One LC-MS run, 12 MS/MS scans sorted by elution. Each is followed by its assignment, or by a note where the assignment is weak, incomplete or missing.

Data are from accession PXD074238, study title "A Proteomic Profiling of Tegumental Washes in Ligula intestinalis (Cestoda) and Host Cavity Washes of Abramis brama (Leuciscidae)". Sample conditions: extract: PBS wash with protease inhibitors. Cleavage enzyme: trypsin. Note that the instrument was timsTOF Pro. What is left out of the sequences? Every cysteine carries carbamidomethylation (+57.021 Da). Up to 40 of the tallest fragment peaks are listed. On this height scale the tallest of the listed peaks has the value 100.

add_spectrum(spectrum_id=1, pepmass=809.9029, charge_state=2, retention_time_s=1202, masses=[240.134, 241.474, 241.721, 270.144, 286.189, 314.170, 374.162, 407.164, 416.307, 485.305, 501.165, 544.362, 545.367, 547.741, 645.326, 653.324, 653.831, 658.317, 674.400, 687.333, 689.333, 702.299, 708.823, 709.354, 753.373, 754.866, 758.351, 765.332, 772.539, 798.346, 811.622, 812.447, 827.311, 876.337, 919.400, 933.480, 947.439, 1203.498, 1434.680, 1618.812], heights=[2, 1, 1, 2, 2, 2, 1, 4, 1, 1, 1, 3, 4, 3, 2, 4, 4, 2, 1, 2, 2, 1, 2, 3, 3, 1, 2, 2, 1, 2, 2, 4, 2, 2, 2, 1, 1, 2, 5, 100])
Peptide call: LAEKDEEMEQIKR (prob. 0.45); else IAEKDEEMEQIKR (prob. 0.45)
Ions assigned for the leading candidate:
  286.189 y2-NH3
  314.170 b3
  544.362 y4
  653.324 y10²⁺
  653.831 y10²⁺ 13C
  753.373 y12²⁺
  798.346 b7-NH3
  933.480 y7
  1203.498 b10
  1434.680 y11
  1618.812 precursor

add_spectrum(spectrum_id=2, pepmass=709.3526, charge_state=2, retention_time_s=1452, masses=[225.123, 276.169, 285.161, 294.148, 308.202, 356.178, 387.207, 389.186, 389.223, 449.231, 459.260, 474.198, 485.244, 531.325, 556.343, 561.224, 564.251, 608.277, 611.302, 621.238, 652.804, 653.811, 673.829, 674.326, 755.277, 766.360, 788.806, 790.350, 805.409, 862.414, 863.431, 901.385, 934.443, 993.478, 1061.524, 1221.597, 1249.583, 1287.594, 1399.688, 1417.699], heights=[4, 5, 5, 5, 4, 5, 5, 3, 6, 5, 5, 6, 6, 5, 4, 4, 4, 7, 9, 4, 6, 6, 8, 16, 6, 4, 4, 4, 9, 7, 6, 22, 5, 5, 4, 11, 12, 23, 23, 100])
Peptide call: IQFKPDDGTGPDK (prob. 0.90)
Monoisotopic mass: 1416.6885 Da
Share of listed intensity explained: 42%
Ions assigned:
  225.123 b2-NH3
  389.223 b3
  652.804 y12²⁺
  901.385 y9
  1287.594 y12-NH3
  1417.699 precursor

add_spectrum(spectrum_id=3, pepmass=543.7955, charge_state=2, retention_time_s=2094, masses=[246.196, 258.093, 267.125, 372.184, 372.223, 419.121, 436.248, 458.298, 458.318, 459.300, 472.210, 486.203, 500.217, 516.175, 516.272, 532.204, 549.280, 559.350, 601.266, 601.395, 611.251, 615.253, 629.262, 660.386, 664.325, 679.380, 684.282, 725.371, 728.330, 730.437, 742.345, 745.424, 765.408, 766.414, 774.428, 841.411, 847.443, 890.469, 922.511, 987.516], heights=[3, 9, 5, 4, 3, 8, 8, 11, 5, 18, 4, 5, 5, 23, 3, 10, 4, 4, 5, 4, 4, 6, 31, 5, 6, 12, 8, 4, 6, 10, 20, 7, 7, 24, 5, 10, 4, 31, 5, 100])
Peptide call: VPCEEILVK (prob. 0.99)
Monoisotopic mass: 1085.5791 Da
Share of listed intensity explained: 57%
Ions assigned:
  419.121 int(CEE)
  486.203 b4
  516.175 int(PCEE)
  601.395 y5
  615.253 b5
  629.262 int(PCEEI)
  728.330 b6
  730.437 y6
  742.345 int(PCEEIL)
  841.411 b7
  890.469 y7
  987.516 y8

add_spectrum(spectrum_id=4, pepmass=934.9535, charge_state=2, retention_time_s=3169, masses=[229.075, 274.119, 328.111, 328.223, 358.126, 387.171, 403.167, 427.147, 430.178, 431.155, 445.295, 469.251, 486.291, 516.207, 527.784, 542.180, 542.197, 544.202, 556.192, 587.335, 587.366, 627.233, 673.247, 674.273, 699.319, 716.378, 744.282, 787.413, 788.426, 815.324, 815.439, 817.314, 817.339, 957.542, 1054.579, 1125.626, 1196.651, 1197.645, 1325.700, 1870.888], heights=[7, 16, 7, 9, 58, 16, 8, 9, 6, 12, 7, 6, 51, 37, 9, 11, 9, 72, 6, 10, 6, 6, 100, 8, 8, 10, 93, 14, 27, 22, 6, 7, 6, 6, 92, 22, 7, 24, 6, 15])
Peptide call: [Acetyl]-AEDWEAAPAVAETPEIK (prob. 0.99)
Monoisotopic mass: 1867.8840 Da
Share of listed intensity explained: 73%
Ions assigned:
  358.126 b3
  431.155 int(EDW)
  486.291 y4
  516.207 a4
  527.784 y10²⁺
  544.202 b4
  587.335 y5
  673.247 b5
  716.378 y6
  744.282 b6
  787.413 y7
  815.324 b7
  957.542 y9
  1054.579 y10
  1125.626 y11
  1196.651 y12
  1325.700 y13

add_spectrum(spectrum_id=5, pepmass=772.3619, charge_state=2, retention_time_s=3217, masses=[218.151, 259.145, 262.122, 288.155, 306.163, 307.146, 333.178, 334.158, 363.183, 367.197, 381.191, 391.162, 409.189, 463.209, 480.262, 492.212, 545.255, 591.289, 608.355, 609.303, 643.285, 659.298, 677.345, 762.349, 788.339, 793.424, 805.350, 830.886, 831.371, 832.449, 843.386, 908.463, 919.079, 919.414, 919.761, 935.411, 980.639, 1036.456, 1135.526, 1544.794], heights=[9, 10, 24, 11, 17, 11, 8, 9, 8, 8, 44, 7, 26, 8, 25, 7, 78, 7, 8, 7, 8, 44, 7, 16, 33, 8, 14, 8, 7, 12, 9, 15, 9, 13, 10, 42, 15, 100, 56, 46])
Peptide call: GFGFVTFENPDDAK (prob. 0.99)
Monoisotopic mass: 1542.6991 Da
Share of listed intensity explained: 61%
Ions assigned:
  218.151 y2
  262.122 b3
  333.178 y3
  381.191 a4
  391.162 int(FEN)
  409.189 b4
  492.212 int(TFEN)
  545.255 y5
  591.289 b6-H2O
  609.303 b6
  659.298 y6
  788.339 y7
  935.411 y8
  1036.456 y9
  1135.526 y10

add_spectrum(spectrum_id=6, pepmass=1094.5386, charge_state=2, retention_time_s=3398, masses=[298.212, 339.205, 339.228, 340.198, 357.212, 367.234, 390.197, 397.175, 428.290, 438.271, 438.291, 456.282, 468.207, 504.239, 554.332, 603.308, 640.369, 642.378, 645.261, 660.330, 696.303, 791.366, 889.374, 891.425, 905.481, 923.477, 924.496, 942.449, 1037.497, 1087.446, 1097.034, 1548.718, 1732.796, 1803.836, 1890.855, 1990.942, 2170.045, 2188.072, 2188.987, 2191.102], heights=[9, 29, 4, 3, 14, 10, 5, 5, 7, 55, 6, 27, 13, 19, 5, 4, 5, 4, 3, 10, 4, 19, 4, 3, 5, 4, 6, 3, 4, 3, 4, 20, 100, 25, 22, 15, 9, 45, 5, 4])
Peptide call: VVVSAPSPDAPMFVMGVNQDK (prob. 0.99)
Monoisotopic mass: 2187.0704 Da
Share of listed intensity explained: 77%
Ions assigned:
  298.212 b3
  357.212 int(VVSA)
  367.234 b4-H2O
  390.197 y3
  438.271 b5-H2O
  456.282 b5
  468.207 int(PSPDA)
  504.239 y4
  603.308 y5
  640.369 b7
  660.330 y6
  791.366 y7
  905.481 b10-H2O
  923.477 b10
  1037.497 y9
  1548.718 y14
  1732.796 y16
  1803.836 y17
  1890.855 y18
  2188.072 precursor

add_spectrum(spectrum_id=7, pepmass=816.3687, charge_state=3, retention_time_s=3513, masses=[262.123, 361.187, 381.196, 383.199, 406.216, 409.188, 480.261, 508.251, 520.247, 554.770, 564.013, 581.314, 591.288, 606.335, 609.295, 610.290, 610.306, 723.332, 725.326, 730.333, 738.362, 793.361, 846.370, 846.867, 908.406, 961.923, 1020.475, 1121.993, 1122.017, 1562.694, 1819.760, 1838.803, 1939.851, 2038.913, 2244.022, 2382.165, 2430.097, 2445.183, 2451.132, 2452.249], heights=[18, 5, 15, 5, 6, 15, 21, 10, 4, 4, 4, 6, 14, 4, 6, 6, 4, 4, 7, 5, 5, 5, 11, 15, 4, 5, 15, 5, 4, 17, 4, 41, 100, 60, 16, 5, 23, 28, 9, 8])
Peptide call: GFGFVTFENPEDAKDAMAAMNGK (prob. 0.99)
Monoisotopic mass: 2446.0933 Da
Share of listed intensity explained: 65%
Ions assigned:
  262.123 b3
  409.188 b4
  480.261 a5
  508.251 b5
  520.247 y5
  591.288 y6
  609.295 b6
  738.362 b7-H2O
  793.361 y8
  846.370 y16²⁺
  846.867 y16²⁺ 13C
  908.406 y9
  961.923 y18-NH3²⁺
  1122.017 y21²⁺
  1562.694 y15
  1838.803 y17
  1939.851 y18
  2038.913 y19

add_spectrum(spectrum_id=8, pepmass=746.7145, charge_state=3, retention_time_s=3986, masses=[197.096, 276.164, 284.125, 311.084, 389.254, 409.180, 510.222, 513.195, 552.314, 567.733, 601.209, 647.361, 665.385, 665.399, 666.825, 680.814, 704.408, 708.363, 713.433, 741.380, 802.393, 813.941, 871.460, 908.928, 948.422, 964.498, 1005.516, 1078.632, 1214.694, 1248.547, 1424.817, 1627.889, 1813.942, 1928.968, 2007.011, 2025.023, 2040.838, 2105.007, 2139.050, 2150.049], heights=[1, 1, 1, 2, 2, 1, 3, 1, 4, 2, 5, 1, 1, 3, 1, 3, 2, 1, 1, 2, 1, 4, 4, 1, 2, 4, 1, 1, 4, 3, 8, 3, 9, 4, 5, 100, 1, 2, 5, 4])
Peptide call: VNPDADSDPLHADLLLYITR (prob. 0.99)
Monoisotopic mass: 2237.1328 Da
Share of listed intensity explained: 74%
Ions assigned:
  197.096 b2-NH3
  276.164 y2
  284.125 int(PDA)
  389.254 y3
  552.314 y4
  601.209 int(PDADSD)
  665.399 y5
  704.408 y12-NH3²⁺
  813.941 y14²⁺
  871.460 y15²⁺
  964.498 y17²⁺
  1214.694 y10
  1424.817 y12
  2007.011 y18-H2O
  2025.023 y18
  2139.050 y19

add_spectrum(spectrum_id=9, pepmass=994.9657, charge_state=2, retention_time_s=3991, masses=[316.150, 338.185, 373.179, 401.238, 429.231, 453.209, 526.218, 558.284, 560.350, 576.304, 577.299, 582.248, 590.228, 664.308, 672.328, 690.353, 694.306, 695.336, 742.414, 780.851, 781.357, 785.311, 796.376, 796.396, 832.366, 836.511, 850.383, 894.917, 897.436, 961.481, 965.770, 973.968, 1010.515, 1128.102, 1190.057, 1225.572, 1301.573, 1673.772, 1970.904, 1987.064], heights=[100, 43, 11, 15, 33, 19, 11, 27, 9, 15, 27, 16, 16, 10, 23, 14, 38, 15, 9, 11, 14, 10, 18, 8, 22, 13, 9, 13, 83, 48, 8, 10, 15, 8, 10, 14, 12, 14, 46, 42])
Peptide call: SLDLFNCEITTLEDYR (prob. 0.99)
Monoisotopic mass: 1987.9197 Da
Share of listed intensity explained: 59%
Ions assigned:
  316.150 b3
  338.185 y2
  401.238 a4
  429.231 b4
  453.209 y3
  558.284 b5-H2O
  576.304 b5
  582.248 y4
  672.328 b6-H2O
  690.353 b6
  695.336 y5
  780.851 y12²⁺
  781.357 y12²⁺ 13C
  796.376 y6
  832.366 b7-H2O
  850.383 b7
  894.917 y14²⁺
  897.436 y7
  1010.515 y8
  1673.772 y13

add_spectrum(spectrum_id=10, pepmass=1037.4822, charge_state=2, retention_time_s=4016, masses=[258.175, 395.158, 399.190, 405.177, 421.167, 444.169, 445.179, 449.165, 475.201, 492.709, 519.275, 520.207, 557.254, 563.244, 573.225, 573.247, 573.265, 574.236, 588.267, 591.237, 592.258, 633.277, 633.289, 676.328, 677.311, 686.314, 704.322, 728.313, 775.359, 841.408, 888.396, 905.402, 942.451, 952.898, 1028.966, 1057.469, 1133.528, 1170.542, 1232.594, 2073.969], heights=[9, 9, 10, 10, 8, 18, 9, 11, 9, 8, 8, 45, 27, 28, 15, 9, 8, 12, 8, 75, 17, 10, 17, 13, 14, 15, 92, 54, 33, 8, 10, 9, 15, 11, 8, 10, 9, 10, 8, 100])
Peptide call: AAFDDAIAELDTLSEDSYK (prob. 0.99)
Monoisotopic mass: 2072.9426 Da
Share of listed intensity explained: 57%
Ions assigned:
  405.177 b4
  449.165 int(AFDD)
  520.207 b5
  563.244 a6
  573.225 b6-H2O
  591.237 b6
  676.328 a7
  677.311 y12-NH3²⁺
  686.314 b7-H2O
  704.322 b7
  728.313 y6
  775.359 b8
  841.408 y7
  942.451 y8
  1028.966 precursor-NH3²⁺
  1057.469 y9
  1170.542 y10

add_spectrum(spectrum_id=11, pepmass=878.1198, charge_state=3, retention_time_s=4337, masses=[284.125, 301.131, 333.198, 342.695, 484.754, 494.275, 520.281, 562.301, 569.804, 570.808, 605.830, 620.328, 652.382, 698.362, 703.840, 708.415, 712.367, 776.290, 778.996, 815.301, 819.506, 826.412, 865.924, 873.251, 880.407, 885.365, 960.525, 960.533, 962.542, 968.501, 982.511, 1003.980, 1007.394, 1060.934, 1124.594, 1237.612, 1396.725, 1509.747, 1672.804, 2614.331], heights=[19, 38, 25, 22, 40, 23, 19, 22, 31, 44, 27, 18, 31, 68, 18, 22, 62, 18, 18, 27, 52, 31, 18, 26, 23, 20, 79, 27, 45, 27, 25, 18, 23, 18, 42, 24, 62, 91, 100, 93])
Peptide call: REPLGVCVGIGAWNYPFQIAAWK (prob. 0.90)
Monoisotopic mass: 2631.3420 Da
Share of listed intensity explained: 39%
Ions assigned:
  333.198 y2
  484.754 b9²⁺
  562.301 y9²⁺
  569.804 b11²⁺
  652.382 b6
  698.362 b13²⁺
  703.840 y11-NH3²⁺
  712.367 y11²⁺
  960.533 y8
  968.501 b9
  1237.612 y10
  1509.747 b14
  1672.804 b15

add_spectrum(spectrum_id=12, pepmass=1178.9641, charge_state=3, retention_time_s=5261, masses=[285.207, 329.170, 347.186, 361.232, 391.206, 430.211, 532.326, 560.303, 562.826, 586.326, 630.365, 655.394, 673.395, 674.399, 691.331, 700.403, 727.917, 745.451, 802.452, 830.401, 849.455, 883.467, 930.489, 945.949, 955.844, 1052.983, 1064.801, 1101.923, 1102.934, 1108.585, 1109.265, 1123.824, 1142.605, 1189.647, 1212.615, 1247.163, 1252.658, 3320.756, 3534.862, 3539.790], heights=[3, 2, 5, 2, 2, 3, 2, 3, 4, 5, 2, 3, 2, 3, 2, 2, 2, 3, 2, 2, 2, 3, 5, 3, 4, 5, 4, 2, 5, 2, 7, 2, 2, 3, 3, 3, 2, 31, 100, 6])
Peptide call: LTPFTIQENLNLALNSASAIGCHVVNIGALDLR (prob. 0.60)
Ions assigned:
  560.303 b5
  655.394 b6-H2O
  673.395 b6
  883.467 y17²⁺
  930.489 b8
  1189.647 y23²⁺
  3320.756 y31
  3534.862 precursor